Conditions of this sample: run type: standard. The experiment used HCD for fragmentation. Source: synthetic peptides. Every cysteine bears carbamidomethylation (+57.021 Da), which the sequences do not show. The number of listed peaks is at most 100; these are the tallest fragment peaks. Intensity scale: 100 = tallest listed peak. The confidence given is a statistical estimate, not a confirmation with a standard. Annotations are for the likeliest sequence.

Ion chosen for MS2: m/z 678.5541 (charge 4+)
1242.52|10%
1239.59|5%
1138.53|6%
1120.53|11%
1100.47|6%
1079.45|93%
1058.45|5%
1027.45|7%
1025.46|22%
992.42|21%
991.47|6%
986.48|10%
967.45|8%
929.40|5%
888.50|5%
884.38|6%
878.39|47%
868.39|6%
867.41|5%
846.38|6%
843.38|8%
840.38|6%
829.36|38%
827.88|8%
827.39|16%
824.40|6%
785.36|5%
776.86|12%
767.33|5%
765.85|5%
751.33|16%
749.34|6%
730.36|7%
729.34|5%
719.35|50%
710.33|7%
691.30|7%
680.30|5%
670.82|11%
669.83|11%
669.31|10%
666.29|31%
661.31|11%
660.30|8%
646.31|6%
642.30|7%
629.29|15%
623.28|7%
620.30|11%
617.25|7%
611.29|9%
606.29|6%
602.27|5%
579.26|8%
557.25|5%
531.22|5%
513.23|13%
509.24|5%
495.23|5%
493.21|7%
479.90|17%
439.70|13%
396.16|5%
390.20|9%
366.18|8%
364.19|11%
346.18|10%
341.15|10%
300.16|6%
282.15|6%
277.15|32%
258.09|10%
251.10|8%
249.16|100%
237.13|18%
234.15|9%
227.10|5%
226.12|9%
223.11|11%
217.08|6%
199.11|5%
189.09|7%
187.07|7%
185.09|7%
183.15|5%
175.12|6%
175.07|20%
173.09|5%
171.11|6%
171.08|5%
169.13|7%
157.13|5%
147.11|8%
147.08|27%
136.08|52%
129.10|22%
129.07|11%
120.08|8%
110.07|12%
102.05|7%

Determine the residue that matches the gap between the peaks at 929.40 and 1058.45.
The step is 129.05; glutamate (E) has residue mass 129.04 and matches it.

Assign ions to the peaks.
y1 +K at 147.11; y4 +ECG at 493.21; y7 +PCK at 878.39; y7^2 at 439.70; y8 +F at 1025.46; y8^2 at 513.23; y9 +I at 1138.53; y10 +T at 1239.59; y10^2 at 620.30; y11^2 +T at 670.82; y12^2 +P at 719.35; y12^3 at 479.90; y13^2 +D at 776.86; y14^2 +T at 827.39; y19^3 at 710.33; y23^3 at 846.38; b2 +SS at 175.07; b10 at 929.40; b11 +E at 1058.45; y1-H2O at 129.10; y9-H2O at 1120.53; y10-H2O^2 at 611.29; b4-H2O at 341.15; b7-H2O at 666.29; b8-H2O at 767.33; a2 at 147.08; internal-PTT-H2O at 282.15; internal-PTT at 300.16; imm. E at 102.05; imm. H at 110.07; imm. F at 120.08

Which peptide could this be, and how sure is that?
SSPSHSTTSGETDPTTIFPCKECGK
Est. probability: 0.99
Other contenders: nothing close